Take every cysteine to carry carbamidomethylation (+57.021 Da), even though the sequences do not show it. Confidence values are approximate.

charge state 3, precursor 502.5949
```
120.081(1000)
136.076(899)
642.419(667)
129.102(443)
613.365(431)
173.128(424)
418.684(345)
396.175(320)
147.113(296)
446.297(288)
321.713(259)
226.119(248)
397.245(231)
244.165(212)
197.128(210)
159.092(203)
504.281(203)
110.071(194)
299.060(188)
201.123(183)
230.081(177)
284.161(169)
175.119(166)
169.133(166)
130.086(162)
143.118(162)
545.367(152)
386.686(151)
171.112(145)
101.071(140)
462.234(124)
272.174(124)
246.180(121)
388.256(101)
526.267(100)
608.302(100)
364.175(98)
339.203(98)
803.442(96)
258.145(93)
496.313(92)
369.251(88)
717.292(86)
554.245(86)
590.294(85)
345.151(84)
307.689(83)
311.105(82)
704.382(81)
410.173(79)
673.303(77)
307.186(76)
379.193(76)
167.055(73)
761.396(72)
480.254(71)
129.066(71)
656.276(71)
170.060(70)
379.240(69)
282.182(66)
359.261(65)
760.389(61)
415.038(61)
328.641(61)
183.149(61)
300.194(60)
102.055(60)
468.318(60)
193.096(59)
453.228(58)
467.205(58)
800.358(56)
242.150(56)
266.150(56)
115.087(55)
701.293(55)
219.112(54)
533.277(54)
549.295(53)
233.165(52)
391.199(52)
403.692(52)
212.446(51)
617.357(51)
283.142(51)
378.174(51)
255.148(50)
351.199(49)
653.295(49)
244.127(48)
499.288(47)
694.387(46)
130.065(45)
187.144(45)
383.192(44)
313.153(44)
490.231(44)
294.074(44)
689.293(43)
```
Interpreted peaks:
  147.113 y1
  246.180 y2
  359.261 y3
  446.297 y4
  545.367 y5
  642.419 y6
  321.713 y6++
  311.105 b2
  717.292 b5
  129.102 y1-H2O
  130.086 y1-NH3
  490.231 b4-CH4SO
  653.295 b5-CH4SO
  800.358 b6-CH4SO
  689.293 a5
  266.150 internal PVS-H2O
  282.182 internal VSL-H2O
  284.161 internal PVS
  300.194 internal VSL
  397.245 internal PVSL
  496.313 internal PVSLV
  120.081 imm. F
  136.076 imm. Y
Call: YM(+15.99)KDYFPVSLVK, 99%
Elemental formula: C72H108N14O19S | Calculated monoisotopic mass: 1504.7636 Da | Precursor mass error: -0.5 ppm | Share of listed intensity explained: 40% | Protein: 2-acylglycerol O-acyltransferase 2 (Mogat2, Q80W94) | Taxon: Mus musculus | Observed mass: 1504.763 Da | Residues the ladder does not order: Y1-M2, K3-Y5

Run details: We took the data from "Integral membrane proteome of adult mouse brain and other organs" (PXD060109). Biological source: Mus musculus. Sample details: genotype: wild type; material: intestine; extract: integral membrane fraction (carbonate-extracted); time: adult. The digest was prepared with trypsin.